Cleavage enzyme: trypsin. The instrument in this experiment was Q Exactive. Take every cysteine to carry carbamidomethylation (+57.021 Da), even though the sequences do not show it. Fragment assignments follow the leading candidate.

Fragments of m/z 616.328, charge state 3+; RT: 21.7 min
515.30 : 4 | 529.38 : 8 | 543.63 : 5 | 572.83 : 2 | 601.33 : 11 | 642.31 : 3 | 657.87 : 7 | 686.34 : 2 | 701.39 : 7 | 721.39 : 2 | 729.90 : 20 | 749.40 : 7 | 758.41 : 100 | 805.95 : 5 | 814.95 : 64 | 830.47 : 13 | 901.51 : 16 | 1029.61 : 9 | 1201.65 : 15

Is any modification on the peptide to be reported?
Modifications to report: none.

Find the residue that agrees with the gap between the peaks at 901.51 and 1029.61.
They sit 128.10 apart, and that matches lysine (K) (residue mass 128.09).

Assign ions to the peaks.
515.30 = y9 2+, 529.38 = y4, 543.63 = y16 3+, 572.83 = y10 2+, 601.33 = y11 2+, 657.87 = y12 2+, 701.39 = y13 2+, 721.39 = y14-NH3 2+, 729.90 = y14 2+, 749.40 = y15-H2O 2+, 758.41 = y15 2+, 805.95 = y16-H2O 2+, 814.95 = y16 2+, 830.47 = y7, 901.51 = y8, 1029.61 = y9, 1201.65 = y11

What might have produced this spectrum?
#1 SMIGGSLGDKAGEDLKLR (high)